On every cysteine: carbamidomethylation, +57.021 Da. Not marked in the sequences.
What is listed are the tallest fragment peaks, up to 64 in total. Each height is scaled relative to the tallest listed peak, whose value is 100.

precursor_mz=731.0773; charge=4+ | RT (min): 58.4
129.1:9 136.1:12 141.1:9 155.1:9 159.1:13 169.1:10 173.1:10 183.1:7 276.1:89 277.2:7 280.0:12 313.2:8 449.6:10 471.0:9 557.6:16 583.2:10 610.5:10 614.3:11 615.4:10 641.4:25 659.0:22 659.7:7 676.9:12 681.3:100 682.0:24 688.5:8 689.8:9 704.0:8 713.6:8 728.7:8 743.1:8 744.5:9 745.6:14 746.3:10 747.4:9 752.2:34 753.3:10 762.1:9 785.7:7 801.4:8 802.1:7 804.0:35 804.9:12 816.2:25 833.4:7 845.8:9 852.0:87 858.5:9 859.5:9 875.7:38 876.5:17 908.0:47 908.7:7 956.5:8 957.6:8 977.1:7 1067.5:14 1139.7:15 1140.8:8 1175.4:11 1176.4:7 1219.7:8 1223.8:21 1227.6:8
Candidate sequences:
  EAPAGSPERDFYVWSDTDEKYSDTR (99%)
Bond coverage: 11 of 24 | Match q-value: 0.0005 | Order taken from the database: E1-A2, G5-P7, R9-D10, F11-Y12, S15-K20, Y21-D23, T24-R25
Assignments: 276.1 is y2, 852.0 is y21+++, 908.0 is y23+++, 875.7 is y22+++, 752.2 is y12++, 641.4 is y5, 659.0 is y11++, 1139.7 is b11-H2O, 159.1 is imm(W), 136.1 is imm(Y), 610.5 is b7, 173.1 is a2, 1140.8 is b11-H2O isotope, 801.4 is y13++, 743.1 is y12-H2O++, 728.7 is y17+++, 956.5 is y15++, 183.1 is b2-H2O

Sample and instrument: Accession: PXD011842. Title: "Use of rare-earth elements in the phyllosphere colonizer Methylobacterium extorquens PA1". Source species: Methylorubrum extorquens PA1. Experimental condition: strain: PA1; material: bacterial cells. Enzyme: trypsin. Instrument: Orbitrap Fusion; fragmentation: HCD. Fragment m/z values are accurate only to about 0.5.